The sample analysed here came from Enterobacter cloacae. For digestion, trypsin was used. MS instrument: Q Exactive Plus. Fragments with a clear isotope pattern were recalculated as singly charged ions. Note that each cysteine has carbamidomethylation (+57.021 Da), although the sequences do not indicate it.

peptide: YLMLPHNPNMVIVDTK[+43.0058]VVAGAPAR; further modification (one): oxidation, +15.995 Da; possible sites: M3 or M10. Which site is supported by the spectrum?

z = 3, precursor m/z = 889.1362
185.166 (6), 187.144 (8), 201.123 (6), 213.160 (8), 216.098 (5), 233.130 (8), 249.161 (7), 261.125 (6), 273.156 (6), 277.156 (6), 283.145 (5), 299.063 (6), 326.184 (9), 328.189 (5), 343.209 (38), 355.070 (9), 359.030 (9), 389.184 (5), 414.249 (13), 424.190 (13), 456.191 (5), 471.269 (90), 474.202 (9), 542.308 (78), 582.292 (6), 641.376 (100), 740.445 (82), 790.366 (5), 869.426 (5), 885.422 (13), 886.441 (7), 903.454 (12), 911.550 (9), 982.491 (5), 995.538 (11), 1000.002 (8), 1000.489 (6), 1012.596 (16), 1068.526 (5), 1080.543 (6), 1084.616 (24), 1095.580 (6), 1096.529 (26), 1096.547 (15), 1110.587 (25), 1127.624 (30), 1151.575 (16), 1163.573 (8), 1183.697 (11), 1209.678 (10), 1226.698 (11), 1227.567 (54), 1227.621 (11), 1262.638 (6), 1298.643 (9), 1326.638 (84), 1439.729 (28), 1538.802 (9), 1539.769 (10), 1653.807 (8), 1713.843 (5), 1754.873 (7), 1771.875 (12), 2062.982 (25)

The assignment to M3 agrees with b3+ at 424.190, b7+ at 885.422 and b9+ at 1096.529, while the assignment to M10 does not. M3 is the site: YLM[+15.9949]LPHNPNMVIVDTK[+43.0058]VVAGAPAR.

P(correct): 90%
Assignments: {"int VI-CO": 185.17, "int VI": 213.16, "a2+": 249.16, "int TK[+43.0058]": 273.16, "b2+": 277.16, "y3-NH3+": 326.18, "int IVD": 328.19, "y3+": 343.21, "y4+": 414.25, "b3+": 424.19, "y5+": 471.27, "y6+": 542.31, "y7+": 641.38, "y8+": 740.45, "b15-NH3++": 869.43, "b7+": 885.42, "y9+": 911.55, "b8+": 982.49, "y10+": 1012.60, "b9+": 1096.53, "y11-NH3+": 1110.59, "y11+": 1127.62, "b10-CH4SO+": 1163.57, "y12-NH3+": 1209.68, "y12+": 1226.70, "b10+": 1227.57, "b11-CH4SO+": 1262.64, "a11+": 1298.64, "b11+": 1326.64, "b12+": 1439.73, "b13+": 1538.80, "b14+": 1653.81, "b15+": 1754.87}